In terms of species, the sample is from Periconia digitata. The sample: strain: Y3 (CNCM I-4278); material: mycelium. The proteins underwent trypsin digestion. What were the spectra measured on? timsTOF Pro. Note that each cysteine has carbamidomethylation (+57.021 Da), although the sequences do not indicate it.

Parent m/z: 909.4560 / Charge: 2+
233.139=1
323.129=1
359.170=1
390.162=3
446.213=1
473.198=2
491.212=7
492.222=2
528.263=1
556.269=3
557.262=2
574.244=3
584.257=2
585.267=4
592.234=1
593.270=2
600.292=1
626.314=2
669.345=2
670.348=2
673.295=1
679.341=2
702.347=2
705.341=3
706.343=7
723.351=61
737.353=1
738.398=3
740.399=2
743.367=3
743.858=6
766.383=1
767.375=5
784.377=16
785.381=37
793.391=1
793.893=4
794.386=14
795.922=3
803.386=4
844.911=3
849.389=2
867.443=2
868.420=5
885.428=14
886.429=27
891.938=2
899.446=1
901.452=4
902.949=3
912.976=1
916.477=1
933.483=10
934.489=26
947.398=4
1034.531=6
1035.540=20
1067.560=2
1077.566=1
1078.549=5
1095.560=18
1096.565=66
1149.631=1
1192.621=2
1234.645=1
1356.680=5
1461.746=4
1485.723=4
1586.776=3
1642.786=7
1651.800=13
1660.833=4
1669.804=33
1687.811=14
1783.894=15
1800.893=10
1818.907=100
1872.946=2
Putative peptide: DNKPESITPIPYETTI (probable, 90%)
Chemical formula: C81H128N18O29
Theoretical neutral mass: 1816.9095 Da
Cleavages seen: 6 of 15
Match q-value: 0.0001
Protein match: 60S ribosomal protein L21 (PDIGIT_LOCUS9054, A0A9W4UJD7)
Precursor neutral mass: 1816.897 Da
Order not fixed by the main ion series: D1-E5, S6-I7, P9-I10, Y12-T14, T15-I16
Peak labels:
- 723.351: y6
- 1669.804: b15-17
- 1095.560: b10
- 784.377: b7
- 885.428: b8
- 933.483: y8
- 491.212: internal-PYET
- 1034.531: y9
- 1078.549: b10-17
- 390.162: internal-PYE
- 705.341: y6-18
- 556.269: a5
- 584.257: b5
- 1192.621: b11
- 1067.560: a10
- 669.345: b12-18^2
- 1234.645: y11
- 766.383: b7-18
- 793.391: b14^2
- 1077.566: b10-18
- 528.263: internal-PESIT